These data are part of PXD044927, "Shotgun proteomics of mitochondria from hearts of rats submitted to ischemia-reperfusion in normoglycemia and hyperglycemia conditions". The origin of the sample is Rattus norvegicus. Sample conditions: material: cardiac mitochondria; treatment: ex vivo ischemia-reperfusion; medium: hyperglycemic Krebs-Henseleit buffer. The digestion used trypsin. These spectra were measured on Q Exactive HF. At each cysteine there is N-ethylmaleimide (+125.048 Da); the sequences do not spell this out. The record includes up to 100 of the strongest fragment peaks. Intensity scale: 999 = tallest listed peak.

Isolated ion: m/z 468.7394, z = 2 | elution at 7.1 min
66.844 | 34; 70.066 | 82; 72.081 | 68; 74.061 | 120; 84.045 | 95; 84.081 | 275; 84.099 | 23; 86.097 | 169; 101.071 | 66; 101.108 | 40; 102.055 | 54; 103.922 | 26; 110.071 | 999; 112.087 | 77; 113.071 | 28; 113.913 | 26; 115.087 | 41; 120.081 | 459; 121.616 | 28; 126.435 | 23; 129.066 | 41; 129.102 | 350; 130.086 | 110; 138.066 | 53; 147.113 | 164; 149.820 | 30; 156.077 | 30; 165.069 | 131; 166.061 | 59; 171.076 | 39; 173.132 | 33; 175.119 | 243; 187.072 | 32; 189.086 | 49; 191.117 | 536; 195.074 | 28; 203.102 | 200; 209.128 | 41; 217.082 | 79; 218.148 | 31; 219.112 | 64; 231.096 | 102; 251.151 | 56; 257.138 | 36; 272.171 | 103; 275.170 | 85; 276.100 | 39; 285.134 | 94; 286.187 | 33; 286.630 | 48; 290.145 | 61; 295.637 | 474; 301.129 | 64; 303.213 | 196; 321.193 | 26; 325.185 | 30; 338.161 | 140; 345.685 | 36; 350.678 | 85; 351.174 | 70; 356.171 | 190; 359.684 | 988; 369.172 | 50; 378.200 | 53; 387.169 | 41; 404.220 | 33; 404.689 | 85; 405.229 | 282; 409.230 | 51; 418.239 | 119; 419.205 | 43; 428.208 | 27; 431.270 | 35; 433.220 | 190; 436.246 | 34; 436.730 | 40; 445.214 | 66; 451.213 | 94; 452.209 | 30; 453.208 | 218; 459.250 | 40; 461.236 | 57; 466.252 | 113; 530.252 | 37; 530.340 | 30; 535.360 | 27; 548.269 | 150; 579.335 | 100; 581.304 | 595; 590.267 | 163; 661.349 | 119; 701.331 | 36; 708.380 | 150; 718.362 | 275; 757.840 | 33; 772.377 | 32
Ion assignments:
147.113  y1
303.213  y2
418.239  y3
581.304  y4
718.362  y5
359.684  y5^2
433.220  y6^2
219.112  b2
356.171  b3
129.102  y1-H2O
130.086  y1-NH3
286.187  y2-NH3
701.331  y5-NH3
350.678  y5-H2O^2
351.174  y5-NH3^2
338.161  b3-H2O
387.169  b6-NH3^2
191.117  a2
257.138  internal-FH-CO
285.134  internal-FH
301.129  internal-HY
84.081  imm. K-NH3
101.108  imm. K
110.071  imm. H
112.087  imm. R-NH3
120.081  imm. F
Interpretation: AFHYDRK - 99%
PTMs: none
Formula: C43H61N13O11
Precursor error: +3.1 ppm
Intensity explained: 54%
Bonds covered: 6 of 6
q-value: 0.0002
Taxon: Rattus norvegicus
Precursor neutral mass: 935.464 Da
Residues whose order the peaks leave open: none
Apparently also in the isolation window: M[Oxidation]QLSGEGAK (2+), giving y2 218.148, y3 275.170, b2 276.100, y5 461.236, y6 548.269, y7 661.349